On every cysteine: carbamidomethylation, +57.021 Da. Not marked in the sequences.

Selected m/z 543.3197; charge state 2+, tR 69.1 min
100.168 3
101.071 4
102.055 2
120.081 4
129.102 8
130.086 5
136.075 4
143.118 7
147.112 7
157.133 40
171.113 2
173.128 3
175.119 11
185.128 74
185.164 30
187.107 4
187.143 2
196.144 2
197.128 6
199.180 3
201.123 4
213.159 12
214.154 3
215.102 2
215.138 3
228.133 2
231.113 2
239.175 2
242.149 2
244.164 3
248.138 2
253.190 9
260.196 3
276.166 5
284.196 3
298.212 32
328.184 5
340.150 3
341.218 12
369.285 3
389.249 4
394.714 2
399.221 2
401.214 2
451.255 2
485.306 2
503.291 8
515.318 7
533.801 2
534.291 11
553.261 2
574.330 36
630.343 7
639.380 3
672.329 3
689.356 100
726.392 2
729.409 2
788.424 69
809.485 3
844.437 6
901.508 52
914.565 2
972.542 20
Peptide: LALVDANLTR
Confidence in the match: 0.99
Mods: none
Molecular formula: C47H84N14O15
Monoisotopic mass: 1084.6241 Da
Error: +0.7 ppm
Protein match: Aminotransferase class I/classII large domain-containing protein (AXG93_496s1190, A0A176VR21)
Taxon: Marchantia polymorpha
Observed mass: 1084.625 Da
Stretches of unproven order: none
Peak assignments: {"175.119": "y1", "276.166": "y2", "389.249": "y3", "503.291": "y4", "574.330": "y5", "689.356": "y6", "788.424": "y7", "394.714": "y7++", "901.508": "y8", "451.255": "y8++", "972.542": "y9", "185.128": "b2", "298.212": "b3", "672.329": "y6-NH3", "157.133": "a2", "185.164": "int(LV-CO)", "187.107": "int(VD-CO)", "187.143": "int(LT-CO)", "197.128": "int(LT-H2O)", "213.159": "int(LV)", "215.102": "int(VD)", "215.138": "int(LT)", "228.133": "int(NL)", "284.196": "int(ALV)", "328.184": "int(LVD)", "399.221": "int(ALVD)"}

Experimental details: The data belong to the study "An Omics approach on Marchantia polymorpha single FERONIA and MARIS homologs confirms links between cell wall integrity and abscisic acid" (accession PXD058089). The origin of the sample is Marchantia polymorpha. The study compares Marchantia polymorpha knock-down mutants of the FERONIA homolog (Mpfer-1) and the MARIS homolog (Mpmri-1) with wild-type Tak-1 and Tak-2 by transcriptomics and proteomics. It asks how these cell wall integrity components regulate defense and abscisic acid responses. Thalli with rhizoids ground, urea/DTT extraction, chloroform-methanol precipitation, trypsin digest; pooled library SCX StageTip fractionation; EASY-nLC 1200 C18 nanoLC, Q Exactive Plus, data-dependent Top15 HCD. Sample details: run type: fraction series; material: thallus with rhizoids; pooled conditions: Tak-1, Tak-2, Mpfer-1, Mpmri-1; extract: strong cation exchange fractionation; fraction: SCX fraction 5. The protease used was trypsin. The measurements used Q Exactive Plus as the mass spectrometer and HCD for fragmentation.